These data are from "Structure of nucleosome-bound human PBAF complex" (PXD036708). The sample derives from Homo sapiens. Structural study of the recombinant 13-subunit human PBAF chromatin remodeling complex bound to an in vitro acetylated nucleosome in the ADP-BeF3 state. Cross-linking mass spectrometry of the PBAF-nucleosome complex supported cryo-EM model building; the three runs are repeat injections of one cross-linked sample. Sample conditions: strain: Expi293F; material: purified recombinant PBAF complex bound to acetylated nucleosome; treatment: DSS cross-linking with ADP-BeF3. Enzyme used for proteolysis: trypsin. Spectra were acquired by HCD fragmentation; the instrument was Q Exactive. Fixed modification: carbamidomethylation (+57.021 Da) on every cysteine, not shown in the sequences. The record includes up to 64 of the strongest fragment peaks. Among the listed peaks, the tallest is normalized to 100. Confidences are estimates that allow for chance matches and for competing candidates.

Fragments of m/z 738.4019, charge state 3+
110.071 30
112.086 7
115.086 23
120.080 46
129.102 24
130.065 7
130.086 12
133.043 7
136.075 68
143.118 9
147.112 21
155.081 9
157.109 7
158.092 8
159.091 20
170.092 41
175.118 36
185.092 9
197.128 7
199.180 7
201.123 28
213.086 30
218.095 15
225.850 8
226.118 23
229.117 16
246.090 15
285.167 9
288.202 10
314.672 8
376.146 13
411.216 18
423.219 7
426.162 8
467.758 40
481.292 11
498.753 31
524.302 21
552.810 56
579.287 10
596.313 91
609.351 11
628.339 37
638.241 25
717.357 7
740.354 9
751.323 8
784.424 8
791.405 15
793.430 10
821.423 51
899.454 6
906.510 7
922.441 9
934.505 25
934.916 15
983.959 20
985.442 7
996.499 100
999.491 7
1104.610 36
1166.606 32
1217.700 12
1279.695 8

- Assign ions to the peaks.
  112.086 imm(R-17)
120.080 imm(F)
129.102 y1-18
130.086 y1-17
136.075 imm(Y)
147.112 y1
185.092 int(DP-28)
197.128 int(PV)
201.123 int(DI-28)
213.086 int(DP)
226.118 int(QP)
229.117 int(DI)
285.167 b2
411.216 b7(2+)
426.162 int(DYF)
467.758 b8(2+)
481.292 b4
498.753 y8(2+)
524.302 b9(2+)
552.810 b10(2+)
579.287 b5-17
596.313 b5
609.351 b11(2+)
638.241 int(PDYFD)
751.323 int(PDYFDI)
784.424 y6
793.430 a7
821.423 b7
899.454 y7
906.510 a8
934.505 b8
996.499 y8
1104.610 b10
1166.606 y10
1217.700 b11
1279.695 y11

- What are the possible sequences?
  RQPVDPQLLGIPDYFDIVK, probability 99%

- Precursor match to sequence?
  With a calculated m/z of 738.4037, the error comes to -2.4 ppm.